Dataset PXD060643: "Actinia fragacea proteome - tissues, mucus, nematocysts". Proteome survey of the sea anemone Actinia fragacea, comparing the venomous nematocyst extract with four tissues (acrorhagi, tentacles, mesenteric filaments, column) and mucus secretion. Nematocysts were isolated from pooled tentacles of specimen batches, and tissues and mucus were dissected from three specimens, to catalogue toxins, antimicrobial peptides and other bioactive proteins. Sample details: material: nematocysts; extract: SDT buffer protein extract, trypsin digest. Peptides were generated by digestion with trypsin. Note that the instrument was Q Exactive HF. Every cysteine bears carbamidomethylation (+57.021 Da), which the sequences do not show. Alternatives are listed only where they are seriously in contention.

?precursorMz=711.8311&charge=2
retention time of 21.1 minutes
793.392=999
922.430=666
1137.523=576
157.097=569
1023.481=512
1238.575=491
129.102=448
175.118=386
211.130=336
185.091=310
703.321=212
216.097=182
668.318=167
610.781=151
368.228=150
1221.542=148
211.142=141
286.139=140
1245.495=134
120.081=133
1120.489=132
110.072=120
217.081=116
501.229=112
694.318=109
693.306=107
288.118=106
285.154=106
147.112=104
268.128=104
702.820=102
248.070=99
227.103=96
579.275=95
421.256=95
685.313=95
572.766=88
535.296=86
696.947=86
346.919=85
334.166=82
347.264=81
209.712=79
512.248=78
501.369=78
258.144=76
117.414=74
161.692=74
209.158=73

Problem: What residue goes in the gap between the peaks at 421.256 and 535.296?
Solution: The residue mass of asparagine (N) is 114.043, which matches the gap of 114.040.

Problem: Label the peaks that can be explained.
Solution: y7 793.392, y8 922.430, y10 1137.523, a2 157.097, y9 1023.481, y11 1238.575, y1 175.118, b2 185.091, precursor-NH3++ 703.321, int(TN) 216.097, y12++ 668.318, y11-H2O++ 610.781, y11-NH3 1221.542, b3 286.139, F immonium 120.081, y10-NH3 1120.489, b5 501.229, int(TEG) 288.118, b3-H2O 268.128, precursor-H2O++ 702.820, y3 421.256, y4 535.296, y9++ 512.248, a3 258.144

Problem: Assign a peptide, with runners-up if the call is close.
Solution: SPTNTEGSNNFVR (very high, 99%)

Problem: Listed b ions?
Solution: b2, b3 and b5.